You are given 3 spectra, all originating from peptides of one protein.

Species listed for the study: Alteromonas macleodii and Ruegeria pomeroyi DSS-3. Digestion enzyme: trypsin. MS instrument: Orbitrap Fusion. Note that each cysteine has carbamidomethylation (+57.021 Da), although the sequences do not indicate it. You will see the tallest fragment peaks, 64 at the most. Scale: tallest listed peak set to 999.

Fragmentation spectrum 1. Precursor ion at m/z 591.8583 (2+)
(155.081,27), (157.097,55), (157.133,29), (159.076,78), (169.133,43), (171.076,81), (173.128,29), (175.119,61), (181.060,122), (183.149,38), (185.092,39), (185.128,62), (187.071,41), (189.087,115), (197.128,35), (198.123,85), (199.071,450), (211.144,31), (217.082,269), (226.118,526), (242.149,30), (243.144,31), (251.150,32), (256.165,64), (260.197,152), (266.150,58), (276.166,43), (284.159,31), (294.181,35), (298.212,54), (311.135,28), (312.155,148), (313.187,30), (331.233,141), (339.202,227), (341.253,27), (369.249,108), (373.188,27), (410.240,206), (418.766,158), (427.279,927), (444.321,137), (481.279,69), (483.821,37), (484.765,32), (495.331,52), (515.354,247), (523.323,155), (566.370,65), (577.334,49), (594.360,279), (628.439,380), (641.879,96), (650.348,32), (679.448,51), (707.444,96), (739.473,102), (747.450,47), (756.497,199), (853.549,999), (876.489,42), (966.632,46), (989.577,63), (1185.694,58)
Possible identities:
- ESLPQLALALK (99%)
Explained peaks: 260.20 [y2], 331.23 [y3], 444.32 [y4], 515.35 [y5], 628.44 [y6], 756.50 [y7], 853.55 [y8], 427.28 [y8^2], 966.63 [y9], 483.82 [y9^2], 217.08 [b2], 739.47 [y7-17], 418.77 [y8-17^2], 199.07 [b2-18], 312.16 [b3-18], 650.35 [b6-18], 189.09 [a2], 157.13 [int(LA-28)], 183.15 [int(LP-28)], 185.13 [int(LA)], 198.12 [int(PQ-28)], 211.14 [int(LP)], 226.12 [int(PQ)], 242.15 [int(QL)], 256.17 [int(ALA)], 298.21 [int(LAL)], 313.19 [int(QLA)], 339.20 [int(LPQ)], 369.25 [int(LALA)], 410.24 [int(PQLA)], 523.32 [int(PQLAL)], 594.36 [int(PQLALA)]

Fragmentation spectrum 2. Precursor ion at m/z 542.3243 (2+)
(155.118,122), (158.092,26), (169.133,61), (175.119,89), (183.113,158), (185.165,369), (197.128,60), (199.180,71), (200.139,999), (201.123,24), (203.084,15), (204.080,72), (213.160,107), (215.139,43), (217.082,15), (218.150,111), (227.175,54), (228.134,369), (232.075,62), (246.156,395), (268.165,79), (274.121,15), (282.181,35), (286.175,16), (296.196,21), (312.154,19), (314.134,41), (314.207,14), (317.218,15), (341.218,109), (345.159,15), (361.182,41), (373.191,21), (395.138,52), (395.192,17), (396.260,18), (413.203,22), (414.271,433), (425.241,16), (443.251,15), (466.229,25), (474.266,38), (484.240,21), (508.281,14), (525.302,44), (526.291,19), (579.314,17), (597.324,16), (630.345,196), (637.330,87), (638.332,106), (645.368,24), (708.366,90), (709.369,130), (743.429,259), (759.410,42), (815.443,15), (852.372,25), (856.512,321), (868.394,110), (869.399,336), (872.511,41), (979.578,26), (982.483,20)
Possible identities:
- NIILSEPVAK (99%)
Explained peaks: 218.15 [y2], 317.22 [y3], 414.27 [y4], 630.35 [y6], 743.43 [y7], 856.51 [y8], 228.13 [b2], 341.22 [b3], 201.12 [y2-17], 396.26 [y4-18], 525.30 [y5-18], 526.29 [y5-17], 200.14 [a2], 169.13 [int(PV-28)], 197.13 [int(PV)], 199.18 [int(II-28)], 217.08 [int(SE)], 227.18 [int(II)], 268.17 [int(PVA)], 296.20 [int(ILS-18)], 314.13 [int(SEP)], 314.21 [int(ILS)], 413.20 [int(SEPV)], 443.25 [int(ILSE)]
Looks chimeric with: VICAYLDAR, charge 2, m/z 540.78; its peaks: 175.12 [y1], 213.16 [b2], 246.16 [y2], 361.18 [y3], 373.19 [b3], 474.27 [y4], 637.33 [y5], 708.37 [y6], 868.39 [y7]

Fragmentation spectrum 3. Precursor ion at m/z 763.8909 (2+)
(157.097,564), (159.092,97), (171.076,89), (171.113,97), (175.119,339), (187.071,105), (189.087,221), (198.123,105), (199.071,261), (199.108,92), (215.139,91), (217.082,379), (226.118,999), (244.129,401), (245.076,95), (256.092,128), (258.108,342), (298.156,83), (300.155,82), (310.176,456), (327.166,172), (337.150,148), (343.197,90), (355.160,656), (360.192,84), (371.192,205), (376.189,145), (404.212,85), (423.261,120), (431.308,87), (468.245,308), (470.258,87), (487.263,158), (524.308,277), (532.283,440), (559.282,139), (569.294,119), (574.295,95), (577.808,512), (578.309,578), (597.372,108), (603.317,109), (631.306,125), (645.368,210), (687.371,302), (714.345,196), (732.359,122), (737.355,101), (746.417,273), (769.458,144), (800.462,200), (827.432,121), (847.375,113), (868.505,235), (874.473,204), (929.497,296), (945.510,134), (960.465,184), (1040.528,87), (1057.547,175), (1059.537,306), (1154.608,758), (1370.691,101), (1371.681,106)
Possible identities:
- GVSEPQELYTIYK (99%)
Explained peaks: 310.18 [y2], 423.26 [y3], 524.31 [y4], 687.37 [y5], 800.46 [y6], 929.50 [y7], 1057.55 [y8], 1154.61 [y9], 577.81 [y9^2], 1370.69 [y11], 157.10 [b2], 244.13 [b3], 1040.53 [y8-17], 569.29 [y9-17^2], 226.12 [b3-18], 355.16 [b4-18], 189.09 [int(SE-28)], 199.07 [int(SE-18)], 215.14 [int(TI)], 217.08 [int(SE)], 258.11 [int(QE)], 371.19 [int(QEL)], 468.25 [int(PQEL)], 631.31 [int(PQELY)], 732.36 [int(PQELYT)], 578.31 [y9^2 isotope]

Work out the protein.
Adenylate/guanylate cyclase (SPO0688, Q5LVL2, Ruegeria pomeroyi).

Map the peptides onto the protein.
ESLPQLALALK (182-192), NIILSEPVAK (372-381), GVSEPQELYTIYK (400-412).

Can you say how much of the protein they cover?
Coverage: 34 of 415 residues, 8%.